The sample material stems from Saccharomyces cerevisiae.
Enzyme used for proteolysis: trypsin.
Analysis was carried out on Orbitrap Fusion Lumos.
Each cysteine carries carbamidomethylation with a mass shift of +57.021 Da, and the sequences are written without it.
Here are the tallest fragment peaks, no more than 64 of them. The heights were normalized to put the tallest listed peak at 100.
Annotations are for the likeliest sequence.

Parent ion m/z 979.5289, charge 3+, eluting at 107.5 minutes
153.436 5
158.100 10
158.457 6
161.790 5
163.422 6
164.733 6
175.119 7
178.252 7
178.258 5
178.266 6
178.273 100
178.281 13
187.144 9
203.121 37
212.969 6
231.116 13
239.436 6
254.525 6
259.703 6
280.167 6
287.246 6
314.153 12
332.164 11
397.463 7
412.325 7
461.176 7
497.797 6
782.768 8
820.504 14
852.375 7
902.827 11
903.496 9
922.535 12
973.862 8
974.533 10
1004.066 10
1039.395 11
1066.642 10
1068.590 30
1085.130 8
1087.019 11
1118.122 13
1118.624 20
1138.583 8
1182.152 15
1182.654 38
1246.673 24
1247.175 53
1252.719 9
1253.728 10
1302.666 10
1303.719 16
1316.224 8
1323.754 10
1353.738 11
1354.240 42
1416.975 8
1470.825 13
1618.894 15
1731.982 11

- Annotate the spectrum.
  {"175.12": "y1", "820.50": "y6", "1066.64": "y8", "1252.72": "y9", "1323.75": "y10", "1470.83": "y11", "922.54": "y14++", "1004.07": "y15++", "1068.59": "y16++", "1118.12": "y17++", "1182.15": "y18++", "1246.67": "y19++", "1353.74": "y21++", "902.83": "y21+++", "231.12": "b2", "332.16": "b3", "314.15": "b3-H2O", "1302.67": "b11-NH3", "203.12": "a2", "973.86": "precursor-NH3+++", "1118.62": "y17++ 13C", "1182.65": "y18++ 13C", "1247.18": "y19++ 13C", "1253.73": "y9 13C"}

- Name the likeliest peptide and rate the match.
  MVTLEQVEYLLFFAWFVKYQLLR, firm